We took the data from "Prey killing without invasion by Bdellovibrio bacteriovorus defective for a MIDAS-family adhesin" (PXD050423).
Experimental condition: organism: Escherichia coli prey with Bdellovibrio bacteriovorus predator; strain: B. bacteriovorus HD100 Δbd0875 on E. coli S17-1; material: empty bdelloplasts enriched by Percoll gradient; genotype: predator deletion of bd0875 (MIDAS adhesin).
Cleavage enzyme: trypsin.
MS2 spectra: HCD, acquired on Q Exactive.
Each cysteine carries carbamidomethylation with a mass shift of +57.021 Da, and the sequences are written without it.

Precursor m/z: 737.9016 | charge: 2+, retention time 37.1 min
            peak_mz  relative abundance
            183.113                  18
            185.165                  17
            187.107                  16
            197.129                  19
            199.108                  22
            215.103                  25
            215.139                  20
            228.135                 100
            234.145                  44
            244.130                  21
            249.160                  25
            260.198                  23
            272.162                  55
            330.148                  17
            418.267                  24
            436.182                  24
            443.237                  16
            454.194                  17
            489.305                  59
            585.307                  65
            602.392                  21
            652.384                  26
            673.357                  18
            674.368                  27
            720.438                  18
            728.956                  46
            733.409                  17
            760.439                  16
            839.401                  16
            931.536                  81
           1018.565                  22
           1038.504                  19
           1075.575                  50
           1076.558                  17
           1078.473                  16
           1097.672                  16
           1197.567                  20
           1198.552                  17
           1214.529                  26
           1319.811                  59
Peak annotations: [(234.145, "y2+"), (418.267, "y4+"), (489.305, "y5+"), (602.392, "y6+"), (931.536, "y9+"), (1018.565, "y10+"), (1075.575, "y11+"), (272.162, "b3+"), (330.148, "int(PTM)"), (443.237, "int(PTML)"), (585.307, "int(PTMLAA)")]
Candidate: TAVQGSPTMLAAISK (0.99)
Mods: none
Formula: C63H111N17O21S
Theoretical neutral mass: 1473.7861 Da
Error: +1.7 ppm
Bonds covered: 8 of 14
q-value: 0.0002
Order not shown by the fragments: T1-V3, P7-M9, A12-I13, S14-K15